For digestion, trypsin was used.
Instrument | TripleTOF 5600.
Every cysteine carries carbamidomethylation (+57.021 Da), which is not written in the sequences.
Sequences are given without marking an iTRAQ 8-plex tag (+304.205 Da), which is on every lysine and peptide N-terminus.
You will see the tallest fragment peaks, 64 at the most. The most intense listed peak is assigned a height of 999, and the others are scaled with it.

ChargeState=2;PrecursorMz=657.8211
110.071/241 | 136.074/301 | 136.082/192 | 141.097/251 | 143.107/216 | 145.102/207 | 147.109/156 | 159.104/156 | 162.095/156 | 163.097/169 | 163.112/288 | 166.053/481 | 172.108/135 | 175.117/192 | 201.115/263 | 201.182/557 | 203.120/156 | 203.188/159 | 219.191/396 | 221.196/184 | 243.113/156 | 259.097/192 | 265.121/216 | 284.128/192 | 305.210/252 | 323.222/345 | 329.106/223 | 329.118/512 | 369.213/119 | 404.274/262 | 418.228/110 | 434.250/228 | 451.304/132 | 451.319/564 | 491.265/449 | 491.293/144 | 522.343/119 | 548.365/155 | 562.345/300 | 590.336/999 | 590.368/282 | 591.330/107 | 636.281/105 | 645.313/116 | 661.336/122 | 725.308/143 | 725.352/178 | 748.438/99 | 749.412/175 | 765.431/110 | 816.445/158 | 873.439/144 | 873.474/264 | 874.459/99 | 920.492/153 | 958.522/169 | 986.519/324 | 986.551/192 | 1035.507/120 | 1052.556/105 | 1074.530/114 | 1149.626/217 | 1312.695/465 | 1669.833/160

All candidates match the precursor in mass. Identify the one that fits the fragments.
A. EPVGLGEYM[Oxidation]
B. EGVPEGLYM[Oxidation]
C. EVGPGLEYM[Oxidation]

(B)

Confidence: 99%
Fragment annotation: 590.336 (b(3)), 329.118 (y(2)), 166.053 (y(1)), 136.074 (Imm-Y), 562.345 (a(3)), 873.474 (b(6)), 434.250 (b(1)), 1149.626 (b(8)), 265.121 (y(2)-64), 986.551 (b(7)), 284.128 (int(PEG)), 816.445 (b(5)), 725.308 (y(6))